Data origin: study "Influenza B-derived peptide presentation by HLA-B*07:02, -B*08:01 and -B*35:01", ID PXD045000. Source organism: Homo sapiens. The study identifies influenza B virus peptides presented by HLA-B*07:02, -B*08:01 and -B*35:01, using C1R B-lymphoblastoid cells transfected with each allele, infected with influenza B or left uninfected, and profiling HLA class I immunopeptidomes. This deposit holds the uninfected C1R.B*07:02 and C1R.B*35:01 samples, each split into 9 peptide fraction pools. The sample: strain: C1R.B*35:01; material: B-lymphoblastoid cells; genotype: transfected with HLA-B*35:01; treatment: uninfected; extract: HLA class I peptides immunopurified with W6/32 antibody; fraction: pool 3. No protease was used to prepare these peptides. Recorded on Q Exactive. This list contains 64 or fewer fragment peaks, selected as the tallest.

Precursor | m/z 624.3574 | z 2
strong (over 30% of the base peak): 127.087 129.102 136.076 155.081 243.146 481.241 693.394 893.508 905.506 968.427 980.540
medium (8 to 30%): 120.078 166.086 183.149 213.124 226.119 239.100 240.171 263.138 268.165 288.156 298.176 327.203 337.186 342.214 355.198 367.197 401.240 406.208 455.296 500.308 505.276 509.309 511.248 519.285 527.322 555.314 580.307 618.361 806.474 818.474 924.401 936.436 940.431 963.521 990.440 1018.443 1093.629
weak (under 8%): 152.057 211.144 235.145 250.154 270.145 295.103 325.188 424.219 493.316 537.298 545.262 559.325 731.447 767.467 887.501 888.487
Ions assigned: y2 = 239.100 | y3 = 367.197 | y4 = 481.241 | y5 = 580.307 | y6 = 693.394 | y7 = 806.474 | y8 = 893.508 | y9 = 980.540 | y10 = 1093.629 | b2 = 155.081 | b3 = 268.165 | b4 = 355.198 | b6 = 555.314 | b8 = 767.467 | y9-NH3 = 963.521 | b3-H2O = 250.154 | b4-H2O = 337.186 | b5-H2O = 424.219 | b6-H2O = 537.298 | a2 = 127.087 | a3 = 240.171 | a4 = 327.203 | a6 = 527.322 | internal-PI-CO = 183.149 | internal-PI = 211.144 | internal-NK = 243.146 | internal-ISS-H2O = 270.145 | internal-ISS = 288.156 | internal-PIS = 298.176 | internal-VNK = 342.214 | internal-ISSI = 401.240 | internal-NKY = 406.208 | internal-LVNK = 455.296 | internal-VNKY = 505.276 | imm(Y) = 136.076
Suggested sequence: GPISSILVNKYG
Conf.: 99%
Could also be: -
Mods: none
Precursor mass error: +6.5 ppm
Bonds covered: 9 of 11
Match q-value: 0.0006
Precursor neutral mass: 1246.700 Da
Order taken from the database: G1-P2, Y11-G12